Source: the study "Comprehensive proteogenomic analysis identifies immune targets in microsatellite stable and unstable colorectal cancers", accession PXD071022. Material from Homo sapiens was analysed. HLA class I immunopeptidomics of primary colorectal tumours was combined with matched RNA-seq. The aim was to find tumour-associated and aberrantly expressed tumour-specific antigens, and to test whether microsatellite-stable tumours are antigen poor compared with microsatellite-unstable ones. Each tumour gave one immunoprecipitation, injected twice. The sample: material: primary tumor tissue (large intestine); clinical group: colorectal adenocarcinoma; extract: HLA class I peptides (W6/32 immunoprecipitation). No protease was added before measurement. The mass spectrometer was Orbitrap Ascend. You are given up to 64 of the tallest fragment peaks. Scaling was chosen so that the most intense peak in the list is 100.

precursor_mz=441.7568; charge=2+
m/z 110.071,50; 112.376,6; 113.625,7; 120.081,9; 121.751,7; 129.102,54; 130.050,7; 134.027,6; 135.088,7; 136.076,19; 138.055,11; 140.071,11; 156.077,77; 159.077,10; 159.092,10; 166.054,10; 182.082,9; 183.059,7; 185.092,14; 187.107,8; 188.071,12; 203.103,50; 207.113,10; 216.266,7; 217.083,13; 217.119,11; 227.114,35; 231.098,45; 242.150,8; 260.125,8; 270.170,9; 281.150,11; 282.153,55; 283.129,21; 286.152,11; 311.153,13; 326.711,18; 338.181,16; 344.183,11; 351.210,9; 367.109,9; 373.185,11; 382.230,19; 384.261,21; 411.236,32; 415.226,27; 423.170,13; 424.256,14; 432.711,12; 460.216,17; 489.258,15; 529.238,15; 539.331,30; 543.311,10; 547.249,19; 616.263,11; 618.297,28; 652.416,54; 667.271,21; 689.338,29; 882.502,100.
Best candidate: TELKAIAH
Certainty: secure, 99%
Close rivals: none found
Modifications: none
Elemental formula: C39H67N11O12
Calculated monoisotopic mass: 881.4971 Da
Source protein: PHD finger protein 12 (PHF12, Q96QT6)
Position in protein: 146-153
Species: Homo sapiens
Order taken from the database: T1-E2
Identified fragments: immonium H = 110.071 | y1 = 156.077 | a2 = 203.103 | y2 = 227.114 | b2 = 231.098 | y5(2+) = 270.170 | y6(2+) = 326.711 | b3 = 344.183 | y7-18(2+) = 382.230 | int(KAIA) = 384.261 | y4 = 411.236 | y5 = 539.331 | b5 = 543.311 | y6 = 652.416 | parent = 882.502
Looks chimeric with: RESSSSAERQW (3+, m/z 441.54): b2 = 286.152 | b3 = 373.185 | b4 = 460.216 | y3 = 489.258 | b5 = 547.249 | y4 = 618.297 | y5 = 689.338